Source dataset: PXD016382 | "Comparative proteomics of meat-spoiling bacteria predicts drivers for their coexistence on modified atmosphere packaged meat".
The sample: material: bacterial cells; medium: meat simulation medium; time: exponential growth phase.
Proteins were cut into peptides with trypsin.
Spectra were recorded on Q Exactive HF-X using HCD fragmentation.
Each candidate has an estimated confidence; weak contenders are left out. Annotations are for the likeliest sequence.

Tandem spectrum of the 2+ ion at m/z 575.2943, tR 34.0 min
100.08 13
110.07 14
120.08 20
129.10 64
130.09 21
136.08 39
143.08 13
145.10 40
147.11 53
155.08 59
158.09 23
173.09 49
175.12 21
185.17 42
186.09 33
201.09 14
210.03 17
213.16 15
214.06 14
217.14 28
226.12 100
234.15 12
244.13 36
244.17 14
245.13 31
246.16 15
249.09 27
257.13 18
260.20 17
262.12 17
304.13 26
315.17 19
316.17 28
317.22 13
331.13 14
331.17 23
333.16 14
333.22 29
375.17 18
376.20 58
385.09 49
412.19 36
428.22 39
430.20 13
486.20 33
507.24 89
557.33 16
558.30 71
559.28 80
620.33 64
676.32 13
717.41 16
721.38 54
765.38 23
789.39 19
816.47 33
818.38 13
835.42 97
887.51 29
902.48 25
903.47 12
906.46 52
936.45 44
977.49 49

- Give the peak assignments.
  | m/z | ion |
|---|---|
| 143.08 | int AA |
| 145.10 | a2 |
| 155.08 | b2-H2O |
| 158.09 | y1-NH3 |
| 173.09 | b2 |
| 175.12 | y1 |
| 186.09 | int AN |
| 226.12 | b3-H2O |
| 244.13 | b3 |
| 257.13 | int AAN |
| 315.17 | b4 |
| 376.20 | y4 |
| 412.19 | b5-NH3 |
| 507.24 | y5 |
| 620.33 | y6 |
| 721.38 | y7 |
| 835.42 | y8 |
| 906.46 | y9 |
| 977.49 | y10 |

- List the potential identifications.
  ATAANTLMGSGR [high, 99%]

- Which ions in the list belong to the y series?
  y1, y4, y5, y6, y7, y8, y9 and y10.

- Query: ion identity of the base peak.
  m/z 226.12 = b3-H2O; the first 3 residues (ATA), charge 1+ after loss of water.